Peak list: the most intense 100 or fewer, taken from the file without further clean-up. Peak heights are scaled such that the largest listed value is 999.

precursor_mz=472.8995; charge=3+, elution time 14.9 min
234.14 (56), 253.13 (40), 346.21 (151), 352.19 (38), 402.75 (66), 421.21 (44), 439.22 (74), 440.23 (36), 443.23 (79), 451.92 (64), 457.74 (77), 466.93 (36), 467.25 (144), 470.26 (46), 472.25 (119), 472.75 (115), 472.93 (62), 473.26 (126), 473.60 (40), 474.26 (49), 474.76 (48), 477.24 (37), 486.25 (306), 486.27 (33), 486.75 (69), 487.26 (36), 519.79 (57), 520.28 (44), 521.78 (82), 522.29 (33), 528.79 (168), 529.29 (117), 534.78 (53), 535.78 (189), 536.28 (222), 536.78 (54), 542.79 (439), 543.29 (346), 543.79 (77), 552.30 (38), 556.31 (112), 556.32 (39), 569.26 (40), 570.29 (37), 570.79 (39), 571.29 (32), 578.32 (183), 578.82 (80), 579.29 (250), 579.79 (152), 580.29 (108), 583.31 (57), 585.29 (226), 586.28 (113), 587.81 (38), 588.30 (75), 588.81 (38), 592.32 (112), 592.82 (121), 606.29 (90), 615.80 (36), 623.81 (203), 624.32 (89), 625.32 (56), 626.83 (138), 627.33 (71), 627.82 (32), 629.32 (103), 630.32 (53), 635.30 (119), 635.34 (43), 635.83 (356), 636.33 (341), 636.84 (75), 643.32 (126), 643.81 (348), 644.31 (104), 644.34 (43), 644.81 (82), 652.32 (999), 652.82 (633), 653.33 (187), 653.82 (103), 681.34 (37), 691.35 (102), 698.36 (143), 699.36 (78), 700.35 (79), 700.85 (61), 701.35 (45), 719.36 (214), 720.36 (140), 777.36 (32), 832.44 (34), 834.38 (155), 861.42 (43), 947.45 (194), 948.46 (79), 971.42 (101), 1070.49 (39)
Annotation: 234.14: y2, 467.25: p-H2O 3+, 470.26: y4, 542.79: b9 2+, 556.31: b5, 585.29: y5, 586.28: y5 13C, 592.32: b10 2+, 623.81: y10 2+, 626.83: b11-H2O 2+, 635.83: b11 2+, 652.32: y11 2+, 698.36: y6, 699.36: y6 13C, 719.36: b6, 832.44: b7, 861.42: y7, 947.45: b8, 948.46: b8 13C
Matches:
- LGNRDYIDHVSQ (99%)
Mods: none; Molecular formula: C60H93N19O21; Error: -1.9 ppm; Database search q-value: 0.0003; From protein: S-arrestin (SAG, P10523); Protein's organism: Homo sapiens; Measured neutral mass: 1415.677 Da; Cleavage: one end was not made by the enzyme; Order not fixed by the main ion series: N3-D5

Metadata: Sampled organism(s): Homo sapiens. Digestion of the proteins employed chymotrypsin. MS used: timsTOF Pro 2. Fragments were measured at unit resolution, so match them within 0.5 m/z.